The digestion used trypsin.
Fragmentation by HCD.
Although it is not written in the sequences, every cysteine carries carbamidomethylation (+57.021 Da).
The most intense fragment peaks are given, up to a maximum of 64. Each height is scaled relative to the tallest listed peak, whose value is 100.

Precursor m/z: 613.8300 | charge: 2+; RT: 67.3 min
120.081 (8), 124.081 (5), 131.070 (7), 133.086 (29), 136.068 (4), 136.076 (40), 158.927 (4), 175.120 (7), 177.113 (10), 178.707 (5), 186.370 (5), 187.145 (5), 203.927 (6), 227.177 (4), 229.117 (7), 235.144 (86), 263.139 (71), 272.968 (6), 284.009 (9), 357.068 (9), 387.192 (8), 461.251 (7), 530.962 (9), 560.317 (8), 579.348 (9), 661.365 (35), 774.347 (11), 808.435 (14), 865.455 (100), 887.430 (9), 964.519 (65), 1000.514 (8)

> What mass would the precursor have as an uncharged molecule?
1225.645 Da; that is (m/z − 1.00728) times 2.

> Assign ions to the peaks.
mz,ion
175.120,y1 +R
461.251,y4 +NTA
560.317,y5 +V
661.365,y6 +T
808.435,y7 +F
865.455,y8 +G
964.519,y9 +V
263.139,b2 +VY
235.144,a2
120.081,immonium F
136.076,immonium Y

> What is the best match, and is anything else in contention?
VYVGFTVNTAR (confidence 0.99)

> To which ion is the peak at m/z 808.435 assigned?
The signal at m/z 808.435 corresponds to y7, namely the last 7 residues (FTVNTAR), charge 1+.

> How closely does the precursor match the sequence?
The calculated value is m/z 613.8300, and the resulting error is -0.1 ppm.

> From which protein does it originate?
Structure-specific endonuclease subunit SLX1 (SLX1A, Q9BQ83), residues 30 to 40.

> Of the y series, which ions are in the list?
y1, y4, y5, y6, y7, y8 and y9.